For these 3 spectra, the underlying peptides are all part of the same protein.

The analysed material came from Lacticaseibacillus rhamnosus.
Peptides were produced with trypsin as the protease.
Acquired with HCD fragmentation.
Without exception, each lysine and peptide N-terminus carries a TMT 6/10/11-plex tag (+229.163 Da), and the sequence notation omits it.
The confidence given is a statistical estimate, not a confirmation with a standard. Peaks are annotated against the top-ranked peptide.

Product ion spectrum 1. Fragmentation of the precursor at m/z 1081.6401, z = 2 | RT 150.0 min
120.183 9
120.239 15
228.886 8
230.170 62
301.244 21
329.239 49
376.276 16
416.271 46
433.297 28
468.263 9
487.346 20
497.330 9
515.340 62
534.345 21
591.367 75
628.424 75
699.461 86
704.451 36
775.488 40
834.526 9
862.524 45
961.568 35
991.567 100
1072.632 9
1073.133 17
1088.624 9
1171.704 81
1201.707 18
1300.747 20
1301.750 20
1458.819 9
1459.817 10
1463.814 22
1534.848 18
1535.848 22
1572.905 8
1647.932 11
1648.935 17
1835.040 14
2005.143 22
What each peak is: 376.276 y1 +K | 433.297 y2 +G | 534.345 y3 +T | 591.367 y4 +G | 704.451 y5 +I | 775.488 y6 +A | 961.568 y7 +W | 1171.704 y9 +PI | 1300.747 y10 +E | 1463.814 y11 +Y | 1534.848 y12 +A | 1647.932 y13 +L | 329.239 b1 +V | 416.271 b2 +S | 515.340 b3 +V | 628.424 b4 +L | 699.461 b5 +A | 862.524 b6 +Y | 991.567 b7 +E | 1088.624 b8 +P | 1201.707 b9 +I | 1458.819 b11 +WA | 497.330 b3-18 | 301.244 a1 | 487.346 a3 | 834.526 a6 | 1072.632 precursor-18^2 | 1073.133 precursor-17^2 | 468.263 int(PIWA) | 230.170 intact tag | 1301.750 y10 M+1 | 1459.817 b11 M+1 | 1535.848 y12 M+1 | 1648.935 y13 M+1
Best candidate: VSVLAYEPIWAIGTGK
How sure: 99%
Other possibilities: n/a

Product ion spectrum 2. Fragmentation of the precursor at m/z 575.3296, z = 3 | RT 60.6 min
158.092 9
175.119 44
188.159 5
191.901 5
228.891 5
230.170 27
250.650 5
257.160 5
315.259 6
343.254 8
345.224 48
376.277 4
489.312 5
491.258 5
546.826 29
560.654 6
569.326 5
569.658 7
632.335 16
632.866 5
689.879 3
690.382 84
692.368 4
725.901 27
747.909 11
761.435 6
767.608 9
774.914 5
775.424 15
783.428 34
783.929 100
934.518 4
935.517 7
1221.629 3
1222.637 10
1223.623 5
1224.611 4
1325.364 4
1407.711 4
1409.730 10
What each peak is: 175.119 y1 +R | 345.224 y3 +AV | 632.335 y6 +TAD | 343.254 b1 +L | 489.312 b4^2 +YNK | 546.826 b5^2 +D | 632.866 b7^2 +TA | 690.382 b8^2 +D | 725.901 b9^2 +A | 158.092 y1-17 | 257.160 y2-17 | 315.259 a1 | 569.326 precursor-18^3 | 569.658 precursor-17^3 | 230.170 intact tag
Best candidate: LYNKDTADAVR
How sure: 99%
Other possibilities: n/a

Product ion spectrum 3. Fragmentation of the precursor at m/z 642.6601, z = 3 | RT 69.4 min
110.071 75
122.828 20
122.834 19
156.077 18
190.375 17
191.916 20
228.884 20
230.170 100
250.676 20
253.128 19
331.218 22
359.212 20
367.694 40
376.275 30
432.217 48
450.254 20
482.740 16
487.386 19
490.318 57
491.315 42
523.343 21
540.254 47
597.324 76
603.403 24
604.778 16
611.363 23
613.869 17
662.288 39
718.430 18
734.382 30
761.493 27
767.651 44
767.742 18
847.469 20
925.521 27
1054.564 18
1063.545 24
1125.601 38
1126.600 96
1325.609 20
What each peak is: 376.275 y1 +K | 490.318 y2 +N | 603.403 y3 +I | 718.430 y4 +D | 847.469 y5 +E | 1063.545 y7 +TD | 450.254 b2 +GY | 597.324 b3 +F | 734.382 b4 +H | 367.694 b4^2 | 432.217 b5^2 +E | 482.740 b6^2 +T | 540.254 b7^2 +D | 604.778 b8^2 +E | 662.288 b9^2 +D | 110.071 imm H | 230.170 intact tag
Best candidate: GYFHETDEDINK
How sure: 99%
Other possibilities: n/a

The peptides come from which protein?
Triosephosphate isomerase (tpiA, A0A0J6UPB2).

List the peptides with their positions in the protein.
GYFHETDEDINK (100-111), VSVLAYEPIWAIGTGK (161-176), LYNKDTADAVR (197-207).

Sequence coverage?
Residue count: 39 covered of 251 total (16%).